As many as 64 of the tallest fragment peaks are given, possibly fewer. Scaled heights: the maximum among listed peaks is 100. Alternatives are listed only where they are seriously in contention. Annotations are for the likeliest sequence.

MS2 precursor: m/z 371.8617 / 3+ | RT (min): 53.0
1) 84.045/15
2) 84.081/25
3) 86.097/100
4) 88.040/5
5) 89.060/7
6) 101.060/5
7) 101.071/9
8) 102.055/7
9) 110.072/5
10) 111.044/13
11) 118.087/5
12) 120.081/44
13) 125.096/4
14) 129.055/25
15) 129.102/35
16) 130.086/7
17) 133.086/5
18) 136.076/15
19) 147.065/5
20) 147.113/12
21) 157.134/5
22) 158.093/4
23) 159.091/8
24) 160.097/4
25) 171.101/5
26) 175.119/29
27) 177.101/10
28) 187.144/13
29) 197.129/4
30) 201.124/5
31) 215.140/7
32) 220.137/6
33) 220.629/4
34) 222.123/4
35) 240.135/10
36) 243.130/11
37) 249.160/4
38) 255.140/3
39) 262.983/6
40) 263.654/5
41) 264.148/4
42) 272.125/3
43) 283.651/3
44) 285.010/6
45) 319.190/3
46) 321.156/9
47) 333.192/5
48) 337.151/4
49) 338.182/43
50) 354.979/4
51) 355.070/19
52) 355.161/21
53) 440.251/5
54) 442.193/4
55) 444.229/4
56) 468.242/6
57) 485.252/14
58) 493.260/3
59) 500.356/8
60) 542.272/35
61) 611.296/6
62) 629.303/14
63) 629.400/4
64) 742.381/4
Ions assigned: 84.045 (imm(Q-NH3)), 84.081 (imm(K-NH3)), 86.097 (imm(L/I)), 88.040 (imm(D)), 101.071 (a1), 120.081 (b2-H2O^2), 136.076 (imm(Y)), 158.093 (y1-NH3), 175.119 (y1), 201.124 (internal LS), 240.135 (b2-NH3), 243.130 (y3^2), 321.156 (y2-NH3), 338.182 (y2), 355.161 (b3-NH3), 468.242 (b4-NH3), 485.252 (y3), 493.260 (y8^2), 542.272 (y4), 611.296 (y5-H2O), 629.303 (y5), 742.381 (y6)
Best match: QKDLSGFYR
Probability correct: 0.99
Formula: C50H76N14O15 | Explained intensity: 59% | Cleavages seen: 7 of 8 | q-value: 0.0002 | Protein match: Nuclear speckle splicing regulatory protein 1 (NSRP1, Q9H0G5) | Position in protein: 177-185 | Species: Homo sapiens

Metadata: Sample source (organism): Homo sapiens. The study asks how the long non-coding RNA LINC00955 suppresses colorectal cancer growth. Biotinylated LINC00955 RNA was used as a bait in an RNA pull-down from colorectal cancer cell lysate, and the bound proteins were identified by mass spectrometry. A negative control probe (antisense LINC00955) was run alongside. The sample was digested using trypsin. Measured on Q Exactive HF (HCD).